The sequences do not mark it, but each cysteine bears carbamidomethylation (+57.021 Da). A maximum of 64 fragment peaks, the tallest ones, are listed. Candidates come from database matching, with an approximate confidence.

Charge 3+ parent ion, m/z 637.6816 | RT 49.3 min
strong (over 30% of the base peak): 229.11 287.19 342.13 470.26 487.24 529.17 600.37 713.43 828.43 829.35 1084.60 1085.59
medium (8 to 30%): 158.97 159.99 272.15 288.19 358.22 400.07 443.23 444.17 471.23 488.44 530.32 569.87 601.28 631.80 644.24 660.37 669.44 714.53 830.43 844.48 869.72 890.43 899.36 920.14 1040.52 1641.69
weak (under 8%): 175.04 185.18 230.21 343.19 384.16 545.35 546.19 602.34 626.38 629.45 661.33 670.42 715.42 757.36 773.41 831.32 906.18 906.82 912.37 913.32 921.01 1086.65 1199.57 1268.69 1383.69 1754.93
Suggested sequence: RIAELLDQQAIDEQLR - 99%
Error: +0.4 ppm | Bond coverage: 13 of 15 | Taxon: Saccharomyces cerevisiae | Residues whose order the peaks leave open: D7-Q9
Ion assignments: 828.43: c7 or z7, 1084.60: c9, 600.37: c5, 470.26: b4, 529.17: z4, 487.24: c4, 713.43: c6, 287.19: c2, 288.19: y2, 158.97: z1, 631.80: precursor-H2O(3+), 569.87: b10(2+), 358.22: c3, 844.48: y7, 400.07: z3, 1641.69: y14, 272.15: z2, 644.24: z5, 660.37: y5, 175.04: y1, 626.38: b11(2+), 1754.93: y15, 545.35: y4, 1268.69: c11, 773.41: y6, 1199.57: z10, 1383.69: c12, 757.36: z6

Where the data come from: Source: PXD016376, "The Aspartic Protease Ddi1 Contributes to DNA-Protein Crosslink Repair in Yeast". The sample material stems from Saccharomyces cerevisiae. Sample details: material: chromatin fraction. Enzyme: trypsin. Instrument: Orbitrap Fusion, EThcD. Fragment m/z values are accurate only to about 0.5.